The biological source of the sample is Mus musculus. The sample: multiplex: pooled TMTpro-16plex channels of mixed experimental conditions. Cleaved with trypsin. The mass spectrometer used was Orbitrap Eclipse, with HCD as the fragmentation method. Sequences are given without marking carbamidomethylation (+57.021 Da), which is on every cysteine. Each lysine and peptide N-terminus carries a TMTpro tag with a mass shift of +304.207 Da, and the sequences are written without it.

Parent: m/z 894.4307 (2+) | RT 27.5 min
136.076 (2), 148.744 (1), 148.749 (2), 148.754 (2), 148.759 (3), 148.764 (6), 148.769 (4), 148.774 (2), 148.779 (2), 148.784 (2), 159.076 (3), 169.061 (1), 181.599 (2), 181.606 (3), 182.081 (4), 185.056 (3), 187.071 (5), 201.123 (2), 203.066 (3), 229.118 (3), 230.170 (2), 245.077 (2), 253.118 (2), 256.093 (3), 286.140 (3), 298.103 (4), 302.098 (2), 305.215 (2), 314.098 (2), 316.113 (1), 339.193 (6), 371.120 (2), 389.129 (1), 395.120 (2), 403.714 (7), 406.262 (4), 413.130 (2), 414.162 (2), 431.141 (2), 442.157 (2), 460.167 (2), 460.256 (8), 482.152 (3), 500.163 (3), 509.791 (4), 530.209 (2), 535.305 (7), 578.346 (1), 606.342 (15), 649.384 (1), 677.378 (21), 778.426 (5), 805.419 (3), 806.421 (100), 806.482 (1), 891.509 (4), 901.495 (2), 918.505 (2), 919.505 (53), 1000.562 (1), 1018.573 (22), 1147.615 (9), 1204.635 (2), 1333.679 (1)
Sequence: TEAAEIVEGEDSAY
Confidence: confident
Mods: only the fixed ones; Formula: C70[13C]7H119N15[15N]2O31; Mass error: +2.0 ppm; Intensity explained: 77%; Source protein: Filamin-C (Flnc, Q8VHX6); Residues: 2262-2275; Observed mass: 1786.847 Da; Specificity: one end was not made by the enzyme; Stretches of unproven order: D11-S12
Labelled peaks:
b(5): 806.42
b(6): 919.51
b(7): 1018.57
b(4): 677.38
b(3): 606.34
b(8): 1147.62
b(2): 535.31
int EG: 187.07
a(5): 778.43
int EGE-H2O: 298.10
a(6): 891.51
y(1): 182.08
b(1): 406.26
int VE: 229.12
int SA: 159.08
int VEG: 286.14
int DS-H2O: 185.06
int DS: 203.07
b(9): 1204.64
int EGED: 431.14
int GED: 302.10
whole tag: 305.22
b(6)-H2O: 901.50
y(2): 253.12
imm Y: 136.08
int VE-CO: 201.12
int ED: 245.08
int EG-H2O: 169.06
a(4): 649.38
a(3): 578.35
b(7)-H2O: 1000.56
int GEDS: 389.13
b(10): 1333.68
int EGE: 316.11